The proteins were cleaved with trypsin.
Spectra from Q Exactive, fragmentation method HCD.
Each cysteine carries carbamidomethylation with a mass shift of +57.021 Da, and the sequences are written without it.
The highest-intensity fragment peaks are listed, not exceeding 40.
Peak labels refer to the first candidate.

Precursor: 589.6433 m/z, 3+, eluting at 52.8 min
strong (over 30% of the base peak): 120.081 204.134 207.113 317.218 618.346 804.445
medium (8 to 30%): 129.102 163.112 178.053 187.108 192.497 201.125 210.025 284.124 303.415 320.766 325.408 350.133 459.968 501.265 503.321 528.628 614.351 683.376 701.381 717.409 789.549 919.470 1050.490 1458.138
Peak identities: 120.08 is immonium F; 129.10 is y1-H2O; 187.11 is y2-NH3; 204.13 is y2; 317.22 is y3; 350.13 is internal SFD; 501.27 is b5; 503.32 is y5; 614.35 is b6; 618.35 is y6; 683.38 is b7-H2O; 701.38 is b7; 717.41 is y7; 804.45 is y8; 919.47 is y9
Assignment: SKGDLISFDSVDSVLGK [almost certain]
Modifications: none
Molecular formula: C77H127N19O28
Theoretical neutral mass: 1765.9098 Da
Share of listed intensity explained: 64%
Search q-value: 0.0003
Observed mass: 1765.908 Da
Residues whose order the peaks leave open: S1-L5, S13-V14, G16-K17